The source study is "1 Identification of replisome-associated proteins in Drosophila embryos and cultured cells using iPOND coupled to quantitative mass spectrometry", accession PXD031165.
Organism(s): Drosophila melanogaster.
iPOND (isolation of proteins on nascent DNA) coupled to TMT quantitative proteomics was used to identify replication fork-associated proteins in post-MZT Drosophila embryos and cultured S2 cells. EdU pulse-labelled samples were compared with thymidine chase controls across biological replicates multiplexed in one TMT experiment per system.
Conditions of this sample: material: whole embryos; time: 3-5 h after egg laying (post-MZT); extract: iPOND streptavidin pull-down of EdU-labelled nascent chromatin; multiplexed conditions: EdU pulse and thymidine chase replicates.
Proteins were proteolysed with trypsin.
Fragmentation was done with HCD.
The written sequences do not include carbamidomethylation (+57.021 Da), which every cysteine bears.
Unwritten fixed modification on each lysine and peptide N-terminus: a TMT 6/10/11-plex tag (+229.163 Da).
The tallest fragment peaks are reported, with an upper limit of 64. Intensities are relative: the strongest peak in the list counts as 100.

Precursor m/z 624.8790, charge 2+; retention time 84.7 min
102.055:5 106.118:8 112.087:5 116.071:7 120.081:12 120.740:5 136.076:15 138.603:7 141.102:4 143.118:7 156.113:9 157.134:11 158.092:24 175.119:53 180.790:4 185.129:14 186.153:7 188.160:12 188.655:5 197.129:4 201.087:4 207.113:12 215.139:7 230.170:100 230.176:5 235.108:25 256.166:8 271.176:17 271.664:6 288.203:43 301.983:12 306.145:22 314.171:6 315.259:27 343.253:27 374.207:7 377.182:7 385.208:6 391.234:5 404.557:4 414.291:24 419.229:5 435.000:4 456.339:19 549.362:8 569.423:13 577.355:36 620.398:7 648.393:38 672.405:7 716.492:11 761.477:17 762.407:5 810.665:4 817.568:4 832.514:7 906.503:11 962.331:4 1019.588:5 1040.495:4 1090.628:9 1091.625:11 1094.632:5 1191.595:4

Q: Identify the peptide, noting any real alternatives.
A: IAYALAEIR
Posterior probability: 99%
Also possible: none in contention

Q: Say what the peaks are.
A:
- y1, 175.12
- y2, 288.20
- y6, 672.41
- y8, 906.50
- b1, 343.25
- b2, 414.29
- b3, 577.36
- b4, 648.39
- b5, 761.48
- b6, 832.51
- y1-NH3, 158.09
- y2-NH3, 271.18
- a1, 315.26
- a3, 549.36
- a4, 620.40
- AL-CO internal, 157.13
- AL internal, 185.13
- AE internal, 201.09
- AY-CO internal, 207.11
- AY internal, 235.11
- ALA internal, 256.17
- AYA internal, 306.15
- LAE internal, 314.17
- ALAE internal, 385.21
- AYAL internal, 419.23
- imm E, 102.06
- imm R-NH3, 112.09
- imm Y, 136.08
- cleaved tag, 230.17

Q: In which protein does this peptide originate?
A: Novel spermatogenesis regulator, isoform A (nsr, Q9W224), residues 174 to 182; the same sequence is also encoded elsewhere (other genes: 7).

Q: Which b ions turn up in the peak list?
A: b1, b2, b3, b4, b5 and b6.

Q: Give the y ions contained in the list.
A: y1, y2, y6 and y8.